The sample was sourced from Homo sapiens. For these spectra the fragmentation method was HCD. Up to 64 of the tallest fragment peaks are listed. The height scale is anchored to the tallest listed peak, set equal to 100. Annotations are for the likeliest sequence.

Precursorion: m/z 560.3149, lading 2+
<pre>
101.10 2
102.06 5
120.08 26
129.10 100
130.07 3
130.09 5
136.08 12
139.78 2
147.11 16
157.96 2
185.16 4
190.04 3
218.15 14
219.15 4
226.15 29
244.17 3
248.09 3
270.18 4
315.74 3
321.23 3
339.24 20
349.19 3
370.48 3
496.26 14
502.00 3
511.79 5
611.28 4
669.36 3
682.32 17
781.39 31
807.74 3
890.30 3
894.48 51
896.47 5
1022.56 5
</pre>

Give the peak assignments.
147.11 y1, 218.15 y2, 349.19 y3, 496.26 y4, 611.28 y5, 682.32 y6, 781.39 y7, 894.48 y8, 1022.56 y9, 511.79 y9++, 226.15 b2, 339.24 b3, 129.10 y1-H2O, 130.09 y1-NH3, 321.23 b3-H2O, 120.08 F immonium

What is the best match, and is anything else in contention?
PKLVADFMAK [very high]

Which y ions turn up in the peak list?
y1, y2, y3, y4, y5, y6, y7, y8 and y9.

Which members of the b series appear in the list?
b2 and b3.